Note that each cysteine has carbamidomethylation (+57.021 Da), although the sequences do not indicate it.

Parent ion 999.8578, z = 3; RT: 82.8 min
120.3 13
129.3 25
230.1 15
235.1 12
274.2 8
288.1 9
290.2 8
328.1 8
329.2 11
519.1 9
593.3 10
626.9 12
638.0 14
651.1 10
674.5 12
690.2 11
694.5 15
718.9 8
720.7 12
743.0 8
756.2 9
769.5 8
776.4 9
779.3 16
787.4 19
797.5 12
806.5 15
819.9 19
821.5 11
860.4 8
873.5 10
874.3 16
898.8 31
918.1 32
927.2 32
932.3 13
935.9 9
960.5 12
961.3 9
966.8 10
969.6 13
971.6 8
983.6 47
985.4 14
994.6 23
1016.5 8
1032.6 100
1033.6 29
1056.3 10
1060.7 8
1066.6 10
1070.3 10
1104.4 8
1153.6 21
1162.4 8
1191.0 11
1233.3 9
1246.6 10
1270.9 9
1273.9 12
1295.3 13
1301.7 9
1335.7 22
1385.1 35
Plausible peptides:
- TKVYEAIVRGDDTFEAGIPESFNVLVK - 90%
PTMs: none
Calculated mass: 2996.5495 Da
Precursor mass error: +0.7 ppm
Explained intensity: 46%
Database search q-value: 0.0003
Protein's organism: Methylorubrum extorquens
Precursor neutral mass: 2996.552 Da
Order not shown by the fragments: T1-K2, Y4-A6, I7-R9, G10-E15, P19-E20, S21-N23, V24-K27
Peak annotations: 120.3: imm(F); 230.1: b2; 329.2: b3; 674.5: b12²⁺ or b6-H2O; 787.4: b7-H2O or y22-H2O³⁺; 806.5: y7; 898.8: b16²⁺; 918.1: b17-H2O²⁺ or b25³⁺; 927.2: b17²⁺; 969.6: y18²⁺; 983.6: b18²⁺; 1032.6: y9; 1033.6: y9 iso1; 1060.7: b9; 1153.6: y21²⁺; 1270.9: b23²⁺; 1273.9: y12; 1385.1: y25²⁺

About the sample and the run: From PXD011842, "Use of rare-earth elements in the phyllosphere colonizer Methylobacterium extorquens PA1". Species of origin: Methylorubrum extorquens PA1. The sample: strain: PA1; material: bacterial cells. enzyme=trypsin. The peptide ions were fragmented by HCD; the mass spectrometer was Orbitrap Fusion. Low-resolution MS/MS; allow 0.5 m/z on fragment masses.